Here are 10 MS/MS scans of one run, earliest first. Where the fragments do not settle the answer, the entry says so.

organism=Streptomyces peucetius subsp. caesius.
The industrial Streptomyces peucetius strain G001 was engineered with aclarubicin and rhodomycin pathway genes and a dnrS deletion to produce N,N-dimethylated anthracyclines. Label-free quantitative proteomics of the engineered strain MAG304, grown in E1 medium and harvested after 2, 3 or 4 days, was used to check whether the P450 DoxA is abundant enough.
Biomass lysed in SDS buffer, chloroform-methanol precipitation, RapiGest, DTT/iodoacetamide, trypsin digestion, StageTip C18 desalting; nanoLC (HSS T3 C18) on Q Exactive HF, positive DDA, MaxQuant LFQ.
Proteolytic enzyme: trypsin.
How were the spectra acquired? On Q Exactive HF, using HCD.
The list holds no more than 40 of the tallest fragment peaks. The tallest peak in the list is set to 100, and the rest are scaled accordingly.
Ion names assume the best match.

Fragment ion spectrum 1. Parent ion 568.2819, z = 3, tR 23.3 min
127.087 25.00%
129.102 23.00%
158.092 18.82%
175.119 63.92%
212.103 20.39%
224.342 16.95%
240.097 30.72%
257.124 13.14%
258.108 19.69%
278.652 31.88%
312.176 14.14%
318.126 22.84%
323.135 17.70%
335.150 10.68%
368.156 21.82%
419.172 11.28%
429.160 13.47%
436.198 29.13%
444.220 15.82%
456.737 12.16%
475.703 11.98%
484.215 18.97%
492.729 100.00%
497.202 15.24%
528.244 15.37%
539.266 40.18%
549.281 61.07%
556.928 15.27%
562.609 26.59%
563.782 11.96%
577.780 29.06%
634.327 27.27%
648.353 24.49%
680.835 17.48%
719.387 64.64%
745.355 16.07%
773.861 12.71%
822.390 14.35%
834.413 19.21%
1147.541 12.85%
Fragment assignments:
| m/z | ion |
|---|---|
| 158.092 | y(1)-NH3 |
| 175.119 | y(1) |
| 278.652 | b(4)++ |
| 318.126 | y(2)-NH3 |
| 335.150 | y(2) |
| 419.172 | y(3)-NH3 |
| 429.160 | int(PSED) |
| 436.198 | y(3) |
| 484.215 | b(8)-NH3++ |
| 492.729 | b(8)++ |
| 528.244 | b(9)++ |
| 539.266 | b(4)-NH3 |
| 549.281 | y(4) |
| 562.609 | precursor-NH3+++ |
| 577.780 | b(10)++ |
| 634.327 | b(11)++ |
| 648.353 | y(5) |
| 680.835 | y(12)++ |
| 719.387 | y(6) |
| 745.355 | y(13)++ |
| 834.413 | y(7) |
| 1147.541 | y(10) |
Best candidate: (+57.02)-REGRPSEDAVLTC(+57.02)R (prob. 70%)

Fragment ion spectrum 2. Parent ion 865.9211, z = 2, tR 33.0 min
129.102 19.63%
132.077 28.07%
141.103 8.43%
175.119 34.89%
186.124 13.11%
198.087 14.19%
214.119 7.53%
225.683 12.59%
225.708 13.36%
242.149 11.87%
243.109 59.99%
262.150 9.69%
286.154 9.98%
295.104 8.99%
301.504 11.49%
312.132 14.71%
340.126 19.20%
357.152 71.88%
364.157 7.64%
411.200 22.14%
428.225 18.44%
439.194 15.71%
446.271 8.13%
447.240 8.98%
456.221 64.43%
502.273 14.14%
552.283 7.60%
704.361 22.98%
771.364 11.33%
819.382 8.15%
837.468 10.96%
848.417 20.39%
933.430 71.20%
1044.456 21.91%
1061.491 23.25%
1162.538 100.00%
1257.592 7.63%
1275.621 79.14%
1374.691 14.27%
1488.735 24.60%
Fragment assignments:
| m/z | ion |
|---|---|
| 175.119 | y(1) |
| 186.124 | int(NV-CO) |
| 214.119 | int(NV) |
| 243.109 | b(2) |
| 262.150 | y(2) |
| 340.126 | b(3)-NH3 |
| 357.152 | b(3) |
| 428.225 | a(4) |
| 439.194 | b(4)-NH3 |
| 446.271 | y(4) |
| 456.221 | b(4) |
| 552.283 | b(5)-NH3 |
| 704.361 | y(6) |
| 819.382 | y(7) |
| 933.430 | y(9) |
| 1044.456 | y(10)-NH3 |
| 1061.491 | y(10) |
| 1162.538 | y(11) |
| 1275.621 | y(12) |
| 1374.691 | y(13) |
| 1488.735 | y(14) |
Best candidate: (+57.02)-GQNVLTQGGDEEALSR (prob. 60%)

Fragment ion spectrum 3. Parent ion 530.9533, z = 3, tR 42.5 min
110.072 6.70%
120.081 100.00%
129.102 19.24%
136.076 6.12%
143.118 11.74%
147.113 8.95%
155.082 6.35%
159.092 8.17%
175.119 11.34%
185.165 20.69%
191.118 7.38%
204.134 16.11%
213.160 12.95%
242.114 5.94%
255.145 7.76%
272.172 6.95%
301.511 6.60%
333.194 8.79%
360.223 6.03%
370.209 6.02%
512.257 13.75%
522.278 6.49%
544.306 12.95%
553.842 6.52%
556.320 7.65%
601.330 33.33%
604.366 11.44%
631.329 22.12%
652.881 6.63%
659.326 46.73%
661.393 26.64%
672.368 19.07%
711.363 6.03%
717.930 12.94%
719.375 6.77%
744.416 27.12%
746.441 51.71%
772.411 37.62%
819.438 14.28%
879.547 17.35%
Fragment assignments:
| m/z | ion |
|---|---|
| 120.081 | imm(F) |
| 129.102 | y(1)-H2O |
| 147.113 | y(1) |
| 155.082 | int(PG) |
| 204.134 | y(2) |
| 242.114 | int(GPS) |
| 360.223 | y(4) |
| 512.257 | b(5) |
| 544.306 | y(6) |
| 601.330 | y(7) |
| 631.329 | a(6) |
| 659.326 | b(6) |
| 672.368 | y(8) |
| 744.416 | a(7) |
| 772.411 | b(7) |
| 819.438 | y(9) |
Best candidate: (+57.02)-RPGGSFIFAGPSGVGK (prob. 65%)

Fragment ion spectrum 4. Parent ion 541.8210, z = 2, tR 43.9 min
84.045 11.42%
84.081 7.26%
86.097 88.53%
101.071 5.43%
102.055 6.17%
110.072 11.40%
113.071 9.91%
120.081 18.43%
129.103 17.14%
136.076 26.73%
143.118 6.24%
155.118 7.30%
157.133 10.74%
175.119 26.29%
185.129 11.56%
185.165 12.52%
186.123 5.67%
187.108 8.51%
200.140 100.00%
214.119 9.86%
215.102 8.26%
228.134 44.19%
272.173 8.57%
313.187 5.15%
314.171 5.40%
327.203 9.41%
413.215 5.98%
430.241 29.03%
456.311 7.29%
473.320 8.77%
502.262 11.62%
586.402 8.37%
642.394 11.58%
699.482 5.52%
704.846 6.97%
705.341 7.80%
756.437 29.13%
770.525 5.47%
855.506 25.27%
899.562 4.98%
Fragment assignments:
| m/z | ion |
|---|---|
| 86.097 | imm(L/I) |
| 175.119 | y(1) |
| 186.123 | int(VN-CO) |
| 200.140 | a(2) |
| 214.119 | int(VN) |
| 228.134 | b(2) |
| 313.187 | y(6)-NH3++ |
| 327.203 | b(3) |
| 413.215 | y(4)-NH3 |
| 430.241 | y(4) |
| 642.394 | y(6) |
| 756.437 | y(7) |
| 855.506 | y(8) |
Best candidate: (+57.02)-GLVNVLPTGR (prob. 70%)

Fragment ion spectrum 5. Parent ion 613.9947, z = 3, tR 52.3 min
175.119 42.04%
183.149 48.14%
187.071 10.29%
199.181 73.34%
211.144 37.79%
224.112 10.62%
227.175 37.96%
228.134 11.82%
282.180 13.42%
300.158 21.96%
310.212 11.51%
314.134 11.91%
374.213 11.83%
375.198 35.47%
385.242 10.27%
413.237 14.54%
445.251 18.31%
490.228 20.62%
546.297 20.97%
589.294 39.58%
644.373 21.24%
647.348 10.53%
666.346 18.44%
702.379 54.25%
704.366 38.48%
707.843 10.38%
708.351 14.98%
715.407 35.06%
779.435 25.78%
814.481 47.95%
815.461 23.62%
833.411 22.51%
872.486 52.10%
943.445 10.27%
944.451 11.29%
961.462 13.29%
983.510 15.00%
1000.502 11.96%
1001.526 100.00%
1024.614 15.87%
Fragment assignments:
| m/z | ion |
|---|---|
| 175.119 | y(1) |
| 282.180 | int(PLA) |
| 314.134 | int(PDT) |
| 374.213 | y(3) |
| 445.251 | y(4) |
| 546.297 | y(5) |
| 647.348 | y(6) |
| 666.346 | b(7) |
| 704.366 | y(7) |
| 779.435 | b(8) |
| 833.411 | y(8) |
| 943.445 | y(9)-H2O |
| 944.451 | y(9)-NH3 |
| 961.462 | y(9) |
Best candidate: APDTPLALVQEGTTAAQR as its M+1 isotope (prob. 99%)
Modifications: none | Elemental formula: C78H131N23O28 | Calculated mass: 1837.9534 Da | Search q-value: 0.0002 | Order taken from the database: A1-A7, A16-Q17

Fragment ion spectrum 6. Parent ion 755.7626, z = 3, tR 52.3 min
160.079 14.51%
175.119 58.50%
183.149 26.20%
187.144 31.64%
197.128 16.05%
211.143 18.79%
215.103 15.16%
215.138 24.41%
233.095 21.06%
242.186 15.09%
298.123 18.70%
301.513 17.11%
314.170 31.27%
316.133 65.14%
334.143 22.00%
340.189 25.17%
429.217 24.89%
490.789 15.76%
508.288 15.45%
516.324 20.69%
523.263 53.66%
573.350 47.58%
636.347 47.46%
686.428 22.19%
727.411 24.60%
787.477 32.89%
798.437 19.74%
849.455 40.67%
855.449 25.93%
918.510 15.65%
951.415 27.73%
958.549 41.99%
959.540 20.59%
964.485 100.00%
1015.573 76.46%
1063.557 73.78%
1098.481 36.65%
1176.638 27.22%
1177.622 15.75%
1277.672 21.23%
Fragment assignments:
| m/z | ion |
|---|---|
| 175.119 | y(1) |
| 242.186 | b(2) |
| 314.170 | int(ELA) |
| 508.288 | y(9)++ |
| 516.324 | y(4) |
| 573.350 | y(5) |
| 686.428 | y(6) |
| 787.477 | y(7) |
| 798.437 | b(7) |
| 918.510 | y(8) |
| 1015.573 | y(9) |
Best candidate: LKELAENPIELPMTIGGVK(+57.02)R (prob. 40%)

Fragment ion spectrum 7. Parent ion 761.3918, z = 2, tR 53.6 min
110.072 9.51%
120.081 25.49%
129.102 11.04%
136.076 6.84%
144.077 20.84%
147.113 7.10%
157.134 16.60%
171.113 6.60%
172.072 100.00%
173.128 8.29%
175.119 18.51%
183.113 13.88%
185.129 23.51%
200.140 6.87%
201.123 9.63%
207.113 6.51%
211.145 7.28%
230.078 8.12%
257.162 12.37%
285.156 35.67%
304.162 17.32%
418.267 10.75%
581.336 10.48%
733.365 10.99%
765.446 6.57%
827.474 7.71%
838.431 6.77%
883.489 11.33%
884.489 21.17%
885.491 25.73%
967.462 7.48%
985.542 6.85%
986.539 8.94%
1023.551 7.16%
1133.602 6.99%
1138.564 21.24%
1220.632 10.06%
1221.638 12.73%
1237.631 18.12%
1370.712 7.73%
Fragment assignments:
| m/z | ion |
|---|---|
| 129.102 | y(1)-H2O |
| 136.076 | imm(Y) |
| 144.077 | a(2) |
| 147.113 | y(1) |
| 157.134 | int(AL-CO) |
| 171.113 | int(GI) |
| 172.072 | b(2) |
| 185.129 | int(AL) |
| 257.162 | a(3) |
| 285.156 | b(3) |
| 418.267 | y(4) |
| 581.336 | y(5) |
| 765.446 | y(7) |
| 1023.551 | y(9) |
| 1138.564 | y(10) |
| 1237.631 | y(11) |
Best candidate: (+57.02)-GGIVDEEALYSALK (prob. 70%)

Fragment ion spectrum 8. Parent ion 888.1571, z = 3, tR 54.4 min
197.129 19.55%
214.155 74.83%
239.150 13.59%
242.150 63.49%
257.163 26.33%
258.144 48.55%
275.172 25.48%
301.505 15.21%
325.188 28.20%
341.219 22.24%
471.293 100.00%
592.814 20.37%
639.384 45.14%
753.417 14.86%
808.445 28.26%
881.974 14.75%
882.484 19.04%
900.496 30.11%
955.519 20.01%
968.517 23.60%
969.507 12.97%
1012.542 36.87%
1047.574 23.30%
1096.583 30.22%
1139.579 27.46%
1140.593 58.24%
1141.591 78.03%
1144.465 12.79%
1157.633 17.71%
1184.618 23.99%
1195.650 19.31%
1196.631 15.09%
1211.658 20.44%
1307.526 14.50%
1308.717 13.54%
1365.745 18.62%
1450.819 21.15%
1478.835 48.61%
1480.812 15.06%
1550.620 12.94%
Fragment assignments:
| m/z | ion |
|---|---|
| 197.129 | int(PV) |
| 214.155 | a(2) |
| 242.150 | b(2) |
| 257.163 | y(2)-H2O |
| 258.144 | y(2)-NH3 |
| 275.172 | y(2) |
| 325.188 | int(PVQ) |
| 341.219 | b(3) |
| 471.293 | y(4) |
| 592.814 | y(10)++ |
| 639.384 | y(6) |
| 753.417 | y(7) |
| 808.445 | b(15)++ |
| 881.974 | b(16)++ |
| 882.484 | precursor-NH3+++ |
| 900.496 | y(8) |
| 955.519 | b(17)++ |
| 968.517 | b(9) |
| 1012.542 | b(18)++ |
| 1047.574 | y(9) |
| 1096.583 | b(10) |
| 1184.618 | y(10) |
| 1195.650 | b(11) |
| 1308.717 | b(12) |
| 1365.745 | b(13) |
| 1478.835 | b(14) |
Best candidate: (+57.02)-LAVATSRPDQVIGIHFFNPAPVQK (prob. 45%)

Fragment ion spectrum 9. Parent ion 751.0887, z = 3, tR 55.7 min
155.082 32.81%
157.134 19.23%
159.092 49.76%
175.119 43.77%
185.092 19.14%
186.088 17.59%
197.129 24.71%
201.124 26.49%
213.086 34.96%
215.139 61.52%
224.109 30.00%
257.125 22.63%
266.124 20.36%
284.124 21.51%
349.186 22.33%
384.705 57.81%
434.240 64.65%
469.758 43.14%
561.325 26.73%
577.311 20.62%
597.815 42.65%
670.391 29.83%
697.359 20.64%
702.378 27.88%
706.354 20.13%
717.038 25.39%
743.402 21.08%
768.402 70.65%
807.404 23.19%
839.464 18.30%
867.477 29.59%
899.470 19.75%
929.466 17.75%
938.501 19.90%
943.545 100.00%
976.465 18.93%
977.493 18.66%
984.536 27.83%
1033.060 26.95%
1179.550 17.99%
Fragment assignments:
| m/z | ion |
|---|---|
| 155.082 | int(PG) |
| 185.092 | int(PS) |
| 186.088 | int(AN) |
| 197.129 | int(TI-H2O) |
| 201.124 | y(2)-NH3 |
| 213.086 | int(DP) |
| 215.139 | int(TI) |
| 257.125 | int(AAN) |
| 349.186 | b(7)++ |
| 384.705 | b(8)++ |
| 434.240 | b(9)++ |
| 469.758 | b(10)++ |
| 561.325 | y(5) |
| 597.815 | b(13)++ |
| 697.359 | b(7) |
| 768.402 | b(8) |
| 867.477 | b(9) |
| 938.501 | b(10) |
| 943.545 | y(9) |
Best candidate: RDPGTVAAVAANALPSVVTIEAK as its M+1 isotope (prob. 90%)
Modifications: none | Elemental formula: C98H168N28O32 | Calculated mass: 2249.2379 Da | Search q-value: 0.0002 | Order taken from the database: R1-A7, A11-A13, P15-V18, T19-K23

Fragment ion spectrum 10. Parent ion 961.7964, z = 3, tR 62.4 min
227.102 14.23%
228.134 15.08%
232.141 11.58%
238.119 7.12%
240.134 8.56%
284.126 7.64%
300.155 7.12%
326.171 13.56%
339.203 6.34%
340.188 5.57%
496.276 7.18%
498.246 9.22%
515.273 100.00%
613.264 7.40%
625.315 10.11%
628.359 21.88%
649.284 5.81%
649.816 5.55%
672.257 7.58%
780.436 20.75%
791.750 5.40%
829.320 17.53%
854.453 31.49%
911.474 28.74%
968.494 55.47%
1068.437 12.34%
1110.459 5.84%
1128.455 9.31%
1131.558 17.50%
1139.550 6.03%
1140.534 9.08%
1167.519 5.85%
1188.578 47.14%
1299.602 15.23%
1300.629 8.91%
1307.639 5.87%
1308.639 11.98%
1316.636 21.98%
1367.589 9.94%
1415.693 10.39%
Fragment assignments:
| m/z | ion |
|---|---|
| 227.102 | int(EP) |
| 228.134 | int(VQ) |
| 232.141 | y(2) |
| 240.134 | int(PAA) |
| 284.126 | int(DPA) |
| 300.155 | b(3) |
| 326.171 | int(EPV) |
| 339.203 | int(PAAV) |
| 340.188 | int(LEP) |
| 496.276 | b(5) |
| 498.246 | y(4)-NH3 |
| 515.273 | y(4) |
| 625.315 | b(6) |
| 628.359 | y(5) |
| 649.816 | y(12)-H2O++ |
| 854.453 | y(7) |
| 911.474 | y(8) |
| 968.494 | y(9) |
| 1110.459 | b(11)-H2O |
| 1128.455 | b(11) |
| 1131.558 | y(10) |
| 1188.578 | y(11) |
| 1299.602 | y(12)-NH3 |
| 1316.636 | y(12) |
| 1367.589 | b(14) |
| 1415.693 | y(13) |
Best candidate: GLEPVESADDDPAAVVQGYGGPELPWGR as its M+2 isotope (prob. 95%)
Modifications: none | Elemental formula: C127H189N33O44 | Calculated mass: 2880.3566 Da | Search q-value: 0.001 | Order taken from the database: G1-E3, P4-V5, S7-D11, P12-A14, P22-E23, P25-W26, G27-R28